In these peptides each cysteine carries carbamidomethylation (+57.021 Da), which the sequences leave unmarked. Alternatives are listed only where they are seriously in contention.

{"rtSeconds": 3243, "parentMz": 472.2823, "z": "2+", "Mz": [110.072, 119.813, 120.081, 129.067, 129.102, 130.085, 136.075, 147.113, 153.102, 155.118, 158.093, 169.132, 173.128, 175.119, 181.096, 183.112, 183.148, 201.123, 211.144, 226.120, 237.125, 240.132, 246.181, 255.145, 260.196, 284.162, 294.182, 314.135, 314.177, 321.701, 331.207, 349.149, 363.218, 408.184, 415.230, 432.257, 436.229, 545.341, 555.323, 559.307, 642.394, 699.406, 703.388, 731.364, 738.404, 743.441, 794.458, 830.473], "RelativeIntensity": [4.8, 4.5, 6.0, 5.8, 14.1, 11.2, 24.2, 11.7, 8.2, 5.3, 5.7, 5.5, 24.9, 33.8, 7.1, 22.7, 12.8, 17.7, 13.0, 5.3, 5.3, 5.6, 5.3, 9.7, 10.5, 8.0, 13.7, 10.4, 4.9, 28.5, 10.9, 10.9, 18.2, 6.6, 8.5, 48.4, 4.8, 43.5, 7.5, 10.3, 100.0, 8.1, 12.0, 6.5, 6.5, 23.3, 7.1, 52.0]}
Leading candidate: ISTPLTGVR
Probability: 99%
Modified residues: none; Monoisotopic mass: 942.5498 Da; Error: +0.2 ppm; Bond coverage: 7 of 8; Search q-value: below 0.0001; Species: Homo sapiens; Observed mass: 942.550 Da
Peak identities:
158.093: y1-17
173.128: a2
175.119: y1
183.112: b2-18
183.148: int PL-28
201.123: b2
211.144: int PL
284.162: b3-18
321.701: y6(2+)
331.207: y3
363.218: y7-18(2+)
415.230: y4-17
432.257: y4
545.341: y5
642.394: y6
743.441: y7
830.473: y8

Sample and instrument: Biological source: Homo sapiens. The sample: strain: OSU-CLL; material: cells; treatment: alkyne-tagged analog 19; time: 2 h; extract: click-chemistry biotin azide streptavidin pull-down, tryptic digest. Cleavage enzyme: trypsin. Recorded with HCD fragmentation (instrument: Orbitrap Fusion Lumos).